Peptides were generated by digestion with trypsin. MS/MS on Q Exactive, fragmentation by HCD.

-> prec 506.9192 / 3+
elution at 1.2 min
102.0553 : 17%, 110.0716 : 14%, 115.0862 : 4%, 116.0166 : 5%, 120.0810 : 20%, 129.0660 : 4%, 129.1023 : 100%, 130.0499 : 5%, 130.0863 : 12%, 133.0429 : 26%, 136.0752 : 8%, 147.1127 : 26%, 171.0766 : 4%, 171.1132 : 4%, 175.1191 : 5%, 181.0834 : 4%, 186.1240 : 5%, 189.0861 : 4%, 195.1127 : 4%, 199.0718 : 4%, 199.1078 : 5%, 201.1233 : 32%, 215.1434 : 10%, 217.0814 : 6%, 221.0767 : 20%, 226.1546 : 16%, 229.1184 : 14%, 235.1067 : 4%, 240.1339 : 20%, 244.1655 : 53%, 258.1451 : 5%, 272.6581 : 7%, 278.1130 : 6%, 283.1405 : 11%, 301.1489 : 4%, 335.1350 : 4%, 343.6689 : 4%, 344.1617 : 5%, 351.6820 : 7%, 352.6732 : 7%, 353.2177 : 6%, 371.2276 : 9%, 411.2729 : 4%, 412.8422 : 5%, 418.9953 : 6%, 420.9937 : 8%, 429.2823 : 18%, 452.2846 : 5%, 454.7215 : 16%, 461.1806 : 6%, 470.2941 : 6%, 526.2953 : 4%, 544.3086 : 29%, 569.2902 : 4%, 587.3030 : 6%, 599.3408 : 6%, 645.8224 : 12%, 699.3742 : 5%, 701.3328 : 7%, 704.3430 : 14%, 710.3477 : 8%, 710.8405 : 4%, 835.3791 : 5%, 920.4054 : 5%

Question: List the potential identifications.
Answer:
- VEKLESEC[+57.0215]N[+0.9840]GKPK (confidence 99%)

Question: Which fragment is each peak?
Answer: 102.0553 = E immonium; 129.1023 = y1-18; 130.0863 = y1-17; 133.0429 = C(cam) immonium; 147.1127 = y1; 201.1233 = a2; 215.1434 = y4^2; 226.1546 = y2-18; 229.1184 = b2; 244.1655 = y2; 272.6581 = y5^2; 301.1489 = int N[+0.9840]GK; 344.1617 = y6-17^2; 352.6732 = y6^2; 353.2177 = int EKL-18; 371.2276 = int EKL; 411.2729 = y4-18; 429.2823 = y4; 452.2846 = b4-18; 461.1806 = int C[+57.0215]N[+0.9840]GK; 470.2941 = b4; 544.3086 = y5; 599.3408 = b5; 645.8224 = y11^2; 701.3328 = y12-18^2; 704.3430 = y6; 710.3477 = y12^2; 920.4054 = y8

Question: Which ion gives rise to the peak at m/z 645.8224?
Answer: Ion: y11^2. m/z: 645.8224. Corresponds to the last 11 residues (KLESECNGKPK), charge 2+.

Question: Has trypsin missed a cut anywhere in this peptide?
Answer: The enzyme failed to cut after K3, giving a count of 1.